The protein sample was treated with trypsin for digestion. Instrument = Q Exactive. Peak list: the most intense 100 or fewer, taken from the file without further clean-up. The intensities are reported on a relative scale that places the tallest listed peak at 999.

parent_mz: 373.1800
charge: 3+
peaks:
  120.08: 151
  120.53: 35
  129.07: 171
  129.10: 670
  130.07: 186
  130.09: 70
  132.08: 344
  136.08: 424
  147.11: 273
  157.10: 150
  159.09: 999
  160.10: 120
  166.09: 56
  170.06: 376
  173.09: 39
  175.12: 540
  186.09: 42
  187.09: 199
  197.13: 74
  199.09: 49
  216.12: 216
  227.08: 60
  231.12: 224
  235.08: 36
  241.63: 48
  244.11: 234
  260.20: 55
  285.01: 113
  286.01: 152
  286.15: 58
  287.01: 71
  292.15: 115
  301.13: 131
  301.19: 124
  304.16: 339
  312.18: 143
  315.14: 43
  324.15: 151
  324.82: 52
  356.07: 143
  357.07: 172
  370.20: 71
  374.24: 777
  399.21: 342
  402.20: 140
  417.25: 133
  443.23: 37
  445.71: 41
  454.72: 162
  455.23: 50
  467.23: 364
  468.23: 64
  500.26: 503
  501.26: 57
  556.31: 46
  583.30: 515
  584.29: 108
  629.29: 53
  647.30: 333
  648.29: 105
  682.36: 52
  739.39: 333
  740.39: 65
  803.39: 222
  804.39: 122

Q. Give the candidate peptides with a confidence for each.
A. AGWGVM(ox)TSHR, 99%

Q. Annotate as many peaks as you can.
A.
y1 175.12
y2 312.18
y3 399.21
y4 500.26
y5 647.30
y5^2+ 324.15
y7 803.39
y7^2+ 402.20
b2 129.07
b3 315.14
y4-H2O^2+ 241.63
y5-CH4SO 583.30
y5-H2O 629.29
y5-CH4SO^2+ 292.15
y6-CH4SO 682.36
y7-CH4SO 739.39
y7-CH4SO^2+ 370.20
int. GWG 301.13
immonium W 159.09
immonium W M+1 160.10
y4 M+1 501.26
y5-CH4SO M+1 584.29
y7 M+1 804.39

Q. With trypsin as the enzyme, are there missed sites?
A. No missed sites.

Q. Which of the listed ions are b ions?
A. b2 and b3.